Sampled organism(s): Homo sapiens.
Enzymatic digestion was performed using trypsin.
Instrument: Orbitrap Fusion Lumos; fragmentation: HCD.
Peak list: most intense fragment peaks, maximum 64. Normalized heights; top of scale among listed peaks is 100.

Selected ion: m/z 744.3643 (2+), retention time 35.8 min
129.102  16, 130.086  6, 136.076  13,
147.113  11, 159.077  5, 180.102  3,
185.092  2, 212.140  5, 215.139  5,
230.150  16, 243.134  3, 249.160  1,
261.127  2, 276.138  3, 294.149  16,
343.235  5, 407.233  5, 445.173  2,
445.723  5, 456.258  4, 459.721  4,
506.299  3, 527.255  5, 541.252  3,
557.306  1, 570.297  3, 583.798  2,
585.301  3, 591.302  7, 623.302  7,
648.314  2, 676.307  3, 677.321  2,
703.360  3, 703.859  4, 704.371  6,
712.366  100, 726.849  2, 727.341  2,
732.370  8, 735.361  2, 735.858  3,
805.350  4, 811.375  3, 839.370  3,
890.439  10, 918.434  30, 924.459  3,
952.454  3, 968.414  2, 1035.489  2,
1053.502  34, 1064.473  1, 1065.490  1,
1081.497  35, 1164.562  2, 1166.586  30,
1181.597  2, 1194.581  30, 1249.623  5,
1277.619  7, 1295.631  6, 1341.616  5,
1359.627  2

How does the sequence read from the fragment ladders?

The neutral mass is 1486.714 Da for the 2+ precursor at m/z 744.3643.

y ladder from the C-terminus, baseline water + proton = 19.018:
y1 147.113: +128.095 = K
y2 294.149: +147.036 = M(+15.99)
y3 407.233: +113.084 = L/I
y4 570.297: +163.064 = Y
From the last y ion up to MH+: 917.42 = a gap of unknown composition

b series (read from the N-terminus; start 1.007, a proton):
b2 243.134: +242.127 = a gap consistent with E + L/I, or K + N
b4 456.258: +213.124 = a gap consistent with G + R, or N + V
b5 585.301: +129.043 = E
b6 732.370: +147.069 = F
b7 918.434: +186.064 = E(+57.02)
b8 1081.497: +163.063 = Y
b9 1194.581: +113.084 = L/I
b10 1341.616: +147.035 = M(+15.99)
From the final b ion to the full peptide (MH+, water subtracted): 128.09 = K

What the steps support is <gap 242.127><gap 213.124>EFE[+57.0215]YLM[+15.9949]K; they leave the rest open. Leu and Ile weigh the same, so both are written L.

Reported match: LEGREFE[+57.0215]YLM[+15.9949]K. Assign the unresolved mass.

242.127 = LE (calculated 242.127)
213.124 = GR (calculated 213.123)
Its calculated mass is 1486.713 Da, and the precursor gives 1486.714.

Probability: 0.90
Matched peaks: y1-H2O 129.102; y1-NH3 130.086; Y immonium 136.076; y1 147.113; a2 215.139; y2-CH4SO 230.150; b2 243.134; y2-H2O 276.138; y2 294.149; y3-CH4SO 343.235; y3 407.233; b4 456.258; b7^2+ 459.721; y4-CH4SO 506.299; b8^2+ 541.252; a5 557.306; y4 570.297; b5 585.301; y9-CH4SO^2+ 591.302; y9^2+ 623.302; a6 704.371; parent-CH4SO^2+ 712.366; b6 732.370; parent-H2O^2+ 735.361; parent-NH3^2+ 735.858; a7 890.439; b7 918.434; a8 1053.502; b8-NH3 1064.473; b8 1081.497; a9 1166.586; y9-CH4SO 1181.597; b9 1194.581; b10-CH4SO 1277.619; b10 1341.616